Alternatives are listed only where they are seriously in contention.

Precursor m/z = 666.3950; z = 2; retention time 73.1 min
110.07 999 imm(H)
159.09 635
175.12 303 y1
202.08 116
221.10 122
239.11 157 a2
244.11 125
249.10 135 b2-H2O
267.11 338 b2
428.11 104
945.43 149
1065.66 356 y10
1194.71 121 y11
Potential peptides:
1. HEGALQLPVVIR - 0.90
Modifications: none
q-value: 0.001

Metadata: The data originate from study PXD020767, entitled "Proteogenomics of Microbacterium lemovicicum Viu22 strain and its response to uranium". The sample originates from Microbacterium sp. LEw-1055. Proteins were subjected to digestion with trypsin. Which instrument? Q Exactive HF.